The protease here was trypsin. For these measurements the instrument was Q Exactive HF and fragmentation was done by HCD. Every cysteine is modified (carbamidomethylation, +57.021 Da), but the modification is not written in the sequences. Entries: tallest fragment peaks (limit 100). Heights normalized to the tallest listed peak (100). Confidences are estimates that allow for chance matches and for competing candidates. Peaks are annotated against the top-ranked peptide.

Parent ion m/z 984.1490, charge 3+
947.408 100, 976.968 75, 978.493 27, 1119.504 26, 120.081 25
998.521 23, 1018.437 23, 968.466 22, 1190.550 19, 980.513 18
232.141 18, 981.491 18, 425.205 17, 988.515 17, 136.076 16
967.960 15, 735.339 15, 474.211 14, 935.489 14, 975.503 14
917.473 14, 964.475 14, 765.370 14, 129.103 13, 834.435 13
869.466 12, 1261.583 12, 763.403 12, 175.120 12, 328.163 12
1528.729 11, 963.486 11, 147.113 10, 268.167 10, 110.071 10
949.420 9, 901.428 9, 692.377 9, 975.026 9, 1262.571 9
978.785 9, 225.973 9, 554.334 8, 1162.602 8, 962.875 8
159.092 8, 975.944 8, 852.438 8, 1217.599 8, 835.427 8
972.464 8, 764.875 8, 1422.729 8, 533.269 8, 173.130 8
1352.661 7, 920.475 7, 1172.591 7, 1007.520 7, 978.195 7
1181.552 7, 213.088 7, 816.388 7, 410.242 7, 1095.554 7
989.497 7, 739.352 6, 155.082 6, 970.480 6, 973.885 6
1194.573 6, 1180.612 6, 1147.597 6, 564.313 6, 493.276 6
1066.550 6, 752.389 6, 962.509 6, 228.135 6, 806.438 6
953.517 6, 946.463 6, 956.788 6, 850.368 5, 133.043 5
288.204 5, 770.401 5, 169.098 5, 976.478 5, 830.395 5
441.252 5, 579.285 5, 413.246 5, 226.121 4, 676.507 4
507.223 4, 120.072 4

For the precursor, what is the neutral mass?
2949.425 Da; that is (m/z − 1.00728) times 3.

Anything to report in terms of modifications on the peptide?
Modifications to report: none.

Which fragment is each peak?
175.120  y1 +R
232.141  y2 +G
533.269  y5 +SVD
735.339  y7 +SD
850.368  y8 +D
947.408  y9 +P
474.211  y9++
1018.437  y10 +A
1119.504  y11 +T
1190.550  y12 +A
1261.583  y13 +A
1528.729  y16 +PGL
764.875  y16++
976.968  y20++
328.163  b3 +VNN
441.252  b4 +L
554.334  b5 +L
869.466  b8 +DSL
998.521  b9 +E
1095.554  b10 +P
1422.729  b13 +PTE
967.960  y20-H2O++
968.466  y20-NH3++
739.352  b7-NH3
852.438  b8-NH3
980.513  b9-H2O
981.491  b9-NH3
978.493  p-NH3+++
155.082  int(PG)
169.098  int(AP)
213.088  int(PD)
228.135  int(NL)
268.167  int(PGL)
410.242  int(PGLAA)
425.205  int(EPPT)
579.285  int(PPTEPG)
765.370  y16++ M+1

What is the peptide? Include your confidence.
VNNLLDSLEPPTEPGLAATAPDSDSVDGR
Confidence: near certain, 99%

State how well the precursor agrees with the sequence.
The deviation from the calculated m/z of 984.1474 is +1.6 ppm.

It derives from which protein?
PB1 domain-containing protein (F2P81_021379, A0A6A4S5P1), residues 116 to 144; the same sequence is also encoded elsewhere (other genes: 1).